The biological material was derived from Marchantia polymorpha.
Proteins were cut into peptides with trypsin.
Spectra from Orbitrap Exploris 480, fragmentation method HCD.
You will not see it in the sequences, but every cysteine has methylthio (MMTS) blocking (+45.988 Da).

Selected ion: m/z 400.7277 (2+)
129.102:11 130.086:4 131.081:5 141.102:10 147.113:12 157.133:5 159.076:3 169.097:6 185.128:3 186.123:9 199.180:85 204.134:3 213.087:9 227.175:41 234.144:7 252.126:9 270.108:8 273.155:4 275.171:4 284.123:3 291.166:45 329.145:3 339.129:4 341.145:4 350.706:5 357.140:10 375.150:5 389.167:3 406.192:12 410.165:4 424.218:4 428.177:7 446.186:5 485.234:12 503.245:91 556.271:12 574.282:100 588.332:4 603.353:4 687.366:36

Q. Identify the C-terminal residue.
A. Lysine (K).

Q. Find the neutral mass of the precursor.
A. 799.441 Da = 2 × (m/z − 1.00728).

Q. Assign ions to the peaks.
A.
- 129.102: y1-H2O
- 130.086: y1-NH3
- 141.102: int AP-CO
- 147.113: y1
- 157.133: int LA-CO
- 169.097: int AP
- 185.128: int LA
- 199.180: a2
- 213.087: int PD
- 227.175: b2
- 234.144: y2
- 252.126: y5 2+
- 270.108: int PDG
- 273.155: y3-H2O
- 284.123: int APD
- 291.166: y3
- 341.145: int APDG
- 357.140: int PDGS
- 389.167: y4-NH3
- 406.192: y4
- 485.234: y5-H2O
- 503.245: y5
- 556.271: y6-H2O
- 574.282: y6
- 687.366: y7

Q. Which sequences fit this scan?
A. ILAPDGSK, probability 0.99

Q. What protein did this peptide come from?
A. Dihydrolipoamide acetyltransferase component of pyruvate dehydrogenase complex (AXG93_3256s1060, A0A176VKM5), residues 641 to 648 (shared; other genes: 1).